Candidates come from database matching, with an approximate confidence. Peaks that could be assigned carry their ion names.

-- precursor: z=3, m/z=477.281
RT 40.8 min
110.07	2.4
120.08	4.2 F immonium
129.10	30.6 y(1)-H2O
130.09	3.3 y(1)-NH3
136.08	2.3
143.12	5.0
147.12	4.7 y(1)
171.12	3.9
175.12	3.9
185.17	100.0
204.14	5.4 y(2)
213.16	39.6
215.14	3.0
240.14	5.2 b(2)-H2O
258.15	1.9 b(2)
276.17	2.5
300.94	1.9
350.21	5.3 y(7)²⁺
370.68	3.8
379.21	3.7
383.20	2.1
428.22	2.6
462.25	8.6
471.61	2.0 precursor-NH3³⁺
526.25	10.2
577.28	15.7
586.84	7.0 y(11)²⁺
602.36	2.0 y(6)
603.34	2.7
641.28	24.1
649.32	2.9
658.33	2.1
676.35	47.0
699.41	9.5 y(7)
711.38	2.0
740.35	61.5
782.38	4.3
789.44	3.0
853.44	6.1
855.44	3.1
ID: KEPTFKPGDLIGK (probable)
Elemental formula: C66H108N16O19; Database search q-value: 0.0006; Protein: Penicillin-binding transpeptidase domain-containing protein (CNY62_03105, A0A1D2LX13); Species: Brochothrix thermosphacta; Precursor neutral mass: 1428.821 Da; Order not shown by the fragments: K1-E2, P3-K6, G8-I11

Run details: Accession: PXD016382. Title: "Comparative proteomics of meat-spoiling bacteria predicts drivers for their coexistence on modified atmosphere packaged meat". Recorded for this sample: material: bacterial cells; medium: meat simulation medium; time: exponential growth phase. Digestion enzyme: trypsin. How were the spectra acquired? On Q Exactive HF-X, using HCD.